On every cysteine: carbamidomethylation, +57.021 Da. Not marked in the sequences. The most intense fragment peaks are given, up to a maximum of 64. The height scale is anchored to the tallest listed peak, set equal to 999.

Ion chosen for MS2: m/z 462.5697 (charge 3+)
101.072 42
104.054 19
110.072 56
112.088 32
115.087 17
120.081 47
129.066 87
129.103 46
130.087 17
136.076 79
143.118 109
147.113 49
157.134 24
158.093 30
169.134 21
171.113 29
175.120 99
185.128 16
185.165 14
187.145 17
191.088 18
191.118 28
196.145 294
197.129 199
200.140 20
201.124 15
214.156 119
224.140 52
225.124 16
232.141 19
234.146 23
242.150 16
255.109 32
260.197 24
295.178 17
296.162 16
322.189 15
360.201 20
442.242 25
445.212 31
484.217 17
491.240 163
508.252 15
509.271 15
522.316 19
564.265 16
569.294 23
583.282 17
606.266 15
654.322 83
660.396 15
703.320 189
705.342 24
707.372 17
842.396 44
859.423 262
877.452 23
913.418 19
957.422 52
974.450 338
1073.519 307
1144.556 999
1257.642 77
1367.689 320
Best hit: QIAVDRPDMQGR (confidence 99%)
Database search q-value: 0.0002
Source protein: ATP-dependent zinc metalloprotease FtsH (ftsH1, A0ABY3Z1S7)
Location: 335-346
Measured neutral mass: 1384.687 Da
Order taken from the database: none
What each peak is: 101.072 (a1), 104.054 (immonium M), 112.088 (immonium R-NH3), 143.118 (internal AV-CO), 157.134 (internal IA-CO), 158.093 (y1-NH3), 171.113 (internal AV), 175.120 (y1), 185.128 (internal IA), 214.156 (a2), 224.140 (b2-H2O), 225.124 (b2-NH3), 232.141 (y2), 242.150 (b2), 295.178 (b3-H2O), 296.162 (b3-NH3), 360.201 (y3), 442.242 (internal AVDR), 484.217 (internal DRPD), 491.240 (y4), 509.271 (b5-H2O), 564.265 (y10-NH3²⁺), 606.266 (y5), 703.320 (y6), 842.396 (y7-NH3), 859.423 (y7), 877.452 (b8-H2O), 957.422 (y8-NH3), 974.450 (y8), 1073.519 (y9), 1144.556 (y10), 1257.642 (y11)

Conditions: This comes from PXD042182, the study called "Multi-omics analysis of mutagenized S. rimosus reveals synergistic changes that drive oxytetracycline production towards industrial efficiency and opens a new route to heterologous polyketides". This one is from Streptomyces rimosus subsp. rimosus. The sample: material: cells. Protease for the digest: trypsin. Source instrument: Q Exactive HF. The peak lists were processed by MaxQuant, which moves fragments of known charge to their 1+ m/z.